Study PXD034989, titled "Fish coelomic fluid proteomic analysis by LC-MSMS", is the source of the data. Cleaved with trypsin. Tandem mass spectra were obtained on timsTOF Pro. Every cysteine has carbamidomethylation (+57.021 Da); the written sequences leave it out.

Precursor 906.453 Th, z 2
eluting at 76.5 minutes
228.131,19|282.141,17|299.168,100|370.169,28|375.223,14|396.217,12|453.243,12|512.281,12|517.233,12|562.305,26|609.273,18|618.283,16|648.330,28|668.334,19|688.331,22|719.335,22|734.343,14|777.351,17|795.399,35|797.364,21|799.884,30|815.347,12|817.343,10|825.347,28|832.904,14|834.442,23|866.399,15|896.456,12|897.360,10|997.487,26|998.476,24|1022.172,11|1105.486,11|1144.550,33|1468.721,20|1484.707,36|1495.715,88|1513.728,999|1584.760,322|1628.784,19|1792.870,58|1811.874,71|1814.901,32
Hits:
1) NLAPGSQFTTFSWVEK (99%)
Theoretical neutral mass: 1810.8890 Da; Intensity explained: 78%; Bonds covered: 10 of 15; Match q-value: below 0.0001; Precursor neutral mass: 1810.891 Da; Stretches of unproven order: N1-L2, S6-Q7, S12-W13, V14-K16
Annotation: 228.131: b2, 282.141: b3-NH3, 299.168: b3, 370.169: internal-PGSQ, 375.223: y3, 396.217: b4, 453.243: b5, 618.283: internal-PGSQFT, 648.330: y5, 668.334: b7, 795.399: y6, 896.456: y7, 997.487: y8, 1144.550: y9, 1495.715: y13-H2O, 1513.728: y13, 1584.760: y14, 1811.874: precursor